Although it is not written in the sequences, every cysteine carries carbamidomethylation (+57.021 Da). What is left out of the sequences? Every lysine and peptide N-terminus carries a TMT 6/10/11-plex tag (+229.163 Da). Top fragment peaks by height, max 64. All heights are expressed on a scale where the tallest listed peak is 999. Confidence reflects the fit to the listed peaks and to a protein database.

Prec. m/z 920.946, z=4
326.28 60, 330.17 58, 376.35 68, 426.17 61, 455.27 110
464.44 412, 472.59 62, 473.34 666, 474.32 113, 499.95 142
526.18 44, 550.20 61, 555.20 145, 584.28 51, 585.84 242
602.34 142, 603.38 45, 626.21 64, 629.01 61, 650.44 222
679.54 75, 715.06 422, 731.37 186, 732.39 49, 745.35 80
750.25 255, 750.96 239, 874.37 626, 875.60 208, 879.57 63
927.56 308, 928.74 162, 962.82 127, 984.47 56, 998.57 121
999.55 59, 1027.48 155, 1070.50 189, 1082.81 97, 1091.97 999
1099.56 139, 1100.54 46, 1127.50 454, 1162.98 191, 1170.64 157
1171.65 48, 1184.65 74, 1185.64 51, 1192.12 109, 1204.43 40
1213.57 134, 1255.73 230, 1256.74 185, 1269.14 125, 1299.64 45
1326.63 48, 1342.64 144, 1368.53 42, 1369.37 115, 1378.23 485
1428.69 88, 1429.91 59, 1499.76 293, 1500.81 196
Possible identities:
#1 QEEEEPQAEEAPEVVEEAATEEAPVEEPK, very high
PTMs: only the fixed ones
Calculated monoisotopic mass: 3679.7518 Da
Explained intensity: 62%
Backbone bonds with an ion: 14 of 28
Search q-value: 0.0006
Protein: RNA binding protein (PAPYR_1901, A0ABQ8UYD9)
Precursor neutral mass: 3679.755 Da
Matched peaks: 330.17 a1, 376.35 y1, 455.27 y2-H2O, 464.44 y6++, 473.34 y2, 474.32 y2 M+1, 499.95 y7++, 584.28 y3-H2O, 585.84 b8++, 602.34 y3, 603.38 y3 M+1, 629.01 y9++, 650.44 b9++, 679.54 y10++, 715.06 y11++ or b10++, 731.37 y4, 732.39 y4 M+1, 745.35 b4, 874.37 b5, 879.57 y14++, 927.56 y6, 928.74 y6 M+1, 962.82 b15++, 998.57 y7, 999.55 y7 M+1, 1091.97 y18++ or b17++, 1099.56 b7, 1100.54 b7 M+1, 1162.98 b19++, 1170.64 b8, 1171.65 b8 M+1, 1299.64 b9, 1368.53 b23-H2O++, 1428.69 y11 or b10, 1499.76 y12 or b11

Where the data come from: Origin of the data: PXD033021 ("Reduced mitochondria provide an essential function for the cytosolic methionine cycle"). The sample originates from Paratrimastix pyriformis. Experimental condition: material: cells; tmt channels: differential centrifugation subcellular fractions (LOPIT). Peptides were generated by digestion with trypsin. Instrument used: Orbitrap Fusion. Fragmentation used: CID. The fragment scans are low resolution (about ±0.5 m/z).